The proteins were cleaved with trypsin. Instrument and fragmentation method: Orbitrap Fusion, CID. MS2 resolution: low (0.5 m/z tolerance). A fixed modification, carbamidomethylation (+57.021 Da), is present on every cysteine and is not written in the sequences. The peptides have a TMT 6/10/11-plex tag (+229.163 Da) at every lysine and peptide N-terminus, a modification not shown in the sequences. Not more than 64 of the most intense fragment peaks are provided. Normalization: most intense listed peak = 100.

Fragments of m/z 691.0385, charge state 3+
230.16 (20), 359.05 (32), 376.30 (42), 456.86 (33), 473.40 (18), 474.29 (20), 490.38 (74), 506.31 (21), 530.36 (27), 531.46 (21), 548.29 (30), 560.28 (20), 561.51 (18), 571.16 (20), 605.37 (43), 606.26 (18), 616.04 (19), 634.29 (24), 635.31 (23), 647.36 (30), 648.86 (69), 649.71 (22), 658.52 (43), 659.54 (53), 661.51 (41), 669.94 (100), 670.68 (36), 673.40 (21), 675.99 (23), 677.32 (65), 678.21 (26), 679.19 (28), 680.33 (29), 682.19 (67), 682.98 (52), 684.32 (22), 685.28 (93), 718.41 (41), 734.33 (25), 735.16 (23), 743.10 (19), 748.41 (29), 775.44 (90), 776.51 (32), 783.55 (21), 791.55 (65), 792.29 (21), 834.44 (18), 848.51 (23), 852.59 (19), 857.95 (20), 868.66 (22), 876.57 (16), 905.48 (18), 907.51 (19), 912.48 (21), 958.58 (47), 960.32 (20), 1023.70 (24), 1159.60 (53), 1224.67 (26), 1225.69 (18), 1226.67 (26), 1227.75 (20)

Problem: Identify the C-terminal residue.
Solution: K = lysine.

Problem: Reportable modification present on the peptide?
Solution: No, none to report.

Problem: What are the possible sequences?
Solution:
#1 NVQLVCSEHGLDNK: 0.99

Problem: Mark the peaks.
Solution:
| m/z | ion |
|---|---|
| 376.30 | y1 |
| 456.86 | y6^2 |
| 490.38 | y2 |
| 605.37 | y3 |
| 606.26 | y3 M+1 |
| 648.86 | b9^2 |
| 677.32 | b10^2 |
| 685.28 | p-H2O^3 |
| 718.41 | y4 |
| 775.44 | y5 |
| 776.51 | y5 M+1 |
| 783.55 | b5 |
| 791.55 | b12^2 |
| 848.51 | b13^2 |
| 912.48 | y6 |
| 1159.60 | b8 |

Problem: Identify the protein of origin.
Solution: ATPase family AAA domain-containing protein 5 (ATAD5, Q96QE3), residues 1425 to 1438.

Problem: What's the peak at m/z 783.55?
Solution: The peak at m/z 783.55 is the ion b5, which here means the first 5 residues (NVQLV), charge 1+.

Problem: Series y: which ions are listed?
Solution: y1, y2, y3, y4, y5 and y6.